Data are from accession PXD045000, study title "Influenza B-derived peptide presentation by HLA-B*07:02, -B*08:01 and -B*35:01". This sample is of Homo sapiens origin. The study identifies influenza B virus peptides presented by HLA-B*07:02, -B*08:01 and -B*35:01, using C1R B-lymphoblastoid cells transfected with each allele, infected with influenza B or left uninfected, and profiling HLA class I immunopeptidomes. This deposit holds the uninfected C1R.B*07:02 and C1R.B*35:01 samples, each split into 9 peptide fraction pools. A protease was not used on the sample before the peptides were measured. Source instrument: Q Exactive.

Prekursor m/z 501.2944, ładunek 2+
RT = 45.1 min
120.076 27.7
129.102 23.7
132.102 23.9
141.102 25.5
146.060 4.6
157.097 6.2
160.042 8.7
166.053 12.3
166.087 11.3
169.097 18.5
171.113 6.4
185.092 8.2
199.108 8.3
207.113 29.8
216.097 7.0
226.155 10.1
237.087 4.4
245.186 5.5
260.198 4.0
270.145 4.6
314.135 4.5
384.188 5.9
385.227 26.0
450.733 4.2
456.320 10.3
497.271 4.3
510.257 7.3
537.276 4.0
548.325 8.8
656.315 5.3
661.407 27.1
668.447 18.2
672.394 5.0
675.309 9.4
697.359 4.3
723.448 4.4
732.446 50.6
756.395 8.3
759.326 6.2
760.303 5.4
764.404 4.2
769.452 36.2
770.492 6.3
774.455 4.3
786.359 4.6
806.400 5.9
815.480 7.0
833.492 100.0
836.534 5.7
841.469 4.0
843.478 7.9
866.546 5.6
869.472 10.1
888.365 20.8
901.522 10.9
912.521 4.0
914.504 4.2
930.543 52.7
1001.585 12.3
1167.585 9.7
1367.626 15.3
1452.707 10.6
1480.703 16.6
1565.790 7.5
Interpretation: APTAIRLLM(ox), 99%
Elemental formula: C44H80N12O12S; Monoisotopic mass: 1000.5739 Da; Precursor mass error: +0.3 ppm; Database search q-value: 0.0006; Protein: Acetyl-coenzyme A synthetase, cytoplasmic (ACSS2, Q9NR19); Precursor neutral mass: 1000.574 Da
Marked peaks: a2 141.10, y1 166.05, b2 169.10, b3 270.15, y4 548.33, y5 661.41, y6-CH4SO 668.45, b7 723.45, y6 732.45, y7-H2O 815.48, y7 833.49, b8 836.53, y8-CH4SO 866.55, y8 930.54, parent 1001.59